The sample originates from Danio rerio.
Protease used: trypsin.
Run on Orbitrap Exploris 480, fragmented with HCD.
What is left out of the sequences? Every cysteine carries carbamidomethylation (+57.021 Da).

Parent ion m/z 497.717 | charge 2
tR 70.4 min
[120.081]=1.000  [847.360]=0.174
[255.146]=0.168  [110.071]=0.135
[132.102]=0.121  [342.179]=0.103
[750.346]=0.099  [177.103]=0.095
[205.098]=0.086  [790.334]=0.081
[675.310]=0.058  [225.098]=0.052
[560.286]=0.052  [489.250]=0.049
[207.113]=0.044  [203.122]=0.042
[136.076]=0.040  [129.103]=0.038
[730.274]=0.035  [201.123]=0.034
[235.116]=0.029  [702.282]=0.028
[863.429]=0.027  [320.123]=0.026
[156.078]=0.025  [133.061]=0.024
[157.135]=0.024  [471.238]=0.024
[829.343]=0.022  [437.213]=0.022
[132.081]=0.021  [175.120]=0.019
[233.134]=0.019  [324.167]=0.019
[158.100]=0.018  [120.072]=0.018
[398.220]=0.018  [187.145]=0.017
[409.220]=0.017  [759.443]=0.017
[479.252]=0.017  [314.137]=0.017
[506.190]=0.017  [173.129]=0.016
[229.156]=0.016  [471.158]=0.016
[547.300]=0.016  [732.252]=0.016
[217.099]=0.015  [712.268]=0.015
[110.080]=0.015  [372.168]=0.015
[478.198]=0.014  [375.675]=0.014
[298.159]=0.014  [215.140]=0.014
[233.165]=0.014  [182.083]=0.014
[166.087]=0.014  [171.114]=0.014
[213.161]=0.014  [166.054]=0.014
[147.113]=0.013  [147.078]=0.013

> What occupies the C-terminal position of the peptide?
Valine [V].

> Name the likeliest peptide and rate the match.
FGDDAFSHV, probability 99%

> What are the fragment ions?
imm H 110.071 | imm F 120.081 | a2 177.103 | b2 205.098 | internal SH 225.098 | y2 255.146 | b3 320.123 | y3-H2O 324.167 | y3 342.179 | internal FSH 372.168 | y4-H2O 471.238 | a5 478.198 | y4 489.250 | b5 506.190 | y5 560.286 | y6 675.310 | y7 790.334 | y8-H2O 829.343 | y8 847.360

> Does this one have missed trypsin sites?
No missed sites.

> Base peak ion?
The identity of the m/z 120.081 peak is imm F: the immonium ion of phenylalanine.